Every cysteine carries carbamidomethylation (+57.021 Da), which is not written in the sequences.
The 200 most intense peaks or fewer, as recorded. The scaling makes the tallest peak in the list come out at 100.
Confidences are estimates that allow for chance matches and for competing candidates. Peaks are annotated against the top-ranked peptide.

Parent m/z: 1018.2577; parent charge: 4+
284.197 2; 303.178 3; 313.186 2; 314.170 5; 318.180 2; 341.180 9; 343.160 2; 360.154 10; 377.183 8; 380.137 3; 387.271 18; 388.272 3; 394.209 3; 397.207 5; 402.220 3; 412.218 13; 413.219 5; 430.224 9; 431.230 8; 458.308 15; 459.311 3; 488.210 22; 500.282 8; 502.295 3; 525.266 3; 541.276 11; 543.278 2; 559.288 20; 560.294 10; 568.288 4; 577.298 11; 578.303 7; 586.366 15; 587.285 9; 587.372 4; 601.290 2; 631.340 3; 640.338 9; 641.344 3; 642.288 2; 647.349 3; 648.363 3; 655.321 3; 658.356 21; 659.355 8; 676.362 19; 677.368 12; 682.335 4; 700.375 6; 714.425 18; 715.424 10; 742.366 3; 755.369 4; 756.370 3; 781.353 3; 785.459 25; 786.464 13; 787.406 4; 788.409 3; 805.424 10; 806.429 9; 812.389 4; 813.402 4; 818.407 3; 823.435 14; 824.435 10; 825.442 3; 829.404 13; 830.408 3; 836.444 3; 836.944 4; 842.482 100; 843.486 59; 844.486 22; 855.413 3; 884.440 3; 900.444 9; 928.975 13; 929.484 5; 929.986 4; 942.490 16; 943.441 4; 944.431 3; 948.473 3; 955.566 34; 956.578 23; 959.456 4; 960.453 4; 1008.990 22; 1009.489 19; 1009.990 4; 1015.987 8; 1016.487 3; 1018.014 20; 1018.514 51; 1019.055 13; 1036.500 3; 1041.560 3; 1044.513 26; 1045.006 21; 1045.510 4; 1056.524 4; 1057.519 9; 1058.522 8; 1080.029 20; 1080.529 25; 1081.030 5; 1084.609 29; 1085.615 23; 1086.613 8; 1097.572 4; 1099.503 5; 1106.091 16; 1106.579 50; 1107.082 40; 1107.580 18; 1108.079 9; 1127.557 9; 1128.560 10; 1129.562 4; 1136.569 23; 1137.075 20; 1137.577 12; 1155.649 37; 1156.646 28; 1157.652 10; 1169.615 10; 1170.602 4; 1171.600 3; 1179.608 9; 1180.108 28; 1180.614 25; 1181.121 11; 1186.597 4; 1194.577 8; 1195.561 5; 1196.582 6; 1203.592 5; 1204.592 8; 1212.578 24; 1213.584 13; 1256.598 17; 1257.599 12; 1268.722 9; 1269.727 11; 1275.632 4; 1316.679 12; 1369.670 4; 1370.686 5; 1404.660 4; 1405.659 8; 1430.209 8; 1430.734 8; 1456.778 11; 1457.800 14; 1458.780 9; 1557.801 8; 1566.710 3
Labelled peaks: int VLA (284.197), y2 (303.178), int DQV (343.160), int PFD (360.154), b4-H2O (397.207), int PFDQ (488.210), b6-H2O (525.266), b6 (543.278), y4 (568.288), y5 (682.335), b8 (742.366), y6-NH3 (812.389), y6 (829.404), y6 iso1 (830.408), y14²⁺ (836.444), y14²⁺ iso1 (836.944), y16²⁺ (928.975), y16²⁺ iso1 (929.484), y16²⁺ iso2 (929.986), y7 (942.490), y17²⁺ (1008.990), y17²⁺ iso1 (1009.489), y17²⁺ iso2 (1009.990), y8 (1041.560), y18²⁺ (1044.513), y18²⁺ iso1 (1045.006), y18²⁺ iso2 (1045.510), y19²⁺ (1080.029), y19²⁺ iso1 (1080.529), y19²⁺ iso2 (1081.030), b11 (1099.503), y20²⁺ (1136.569), y20²⁺ iso1 (1137.075), y20²⁺ iso2 (1137.577), y9 (1169.615), b12-H2O (1194.577), b12-NH3 (1195.561), b12 (1212.578), b12 iso1 (1213.584), y10 (1316.679), y12 (1557.801)
Possible identities:
1) EATLGAQANQDLPFDQVLAACGQGGQLFQVLFNHQQR, 0.98
Mods: only the fixed ones; Molecular formula: C177H273N53O56S; Theoretical neutral mass: 4068.9864 Da; Share of listed intensity explained: 23%; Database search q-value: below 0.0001; Protein match: PvdL (pvdL, Q9I157); Organism: Pseudomonas aeruginosa; Measured neutral mass: 4069.002 Da

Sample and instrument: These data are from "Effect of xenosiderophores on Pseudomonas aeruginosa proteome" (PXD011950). This sample is of Pseudomonas aeruginosa PAO1 origin. The study asks how Pseudomonas aeruginosa changes its proteome when it senses siderophores made by other microbes (xenosiderophores). PAO1 was grown under iron starvation with or without different xenosiderophores, and cell lysates were analysed by shotgun proteomics in biological triplicates. The digestion used trypsin. The instrument used was Q Exactive.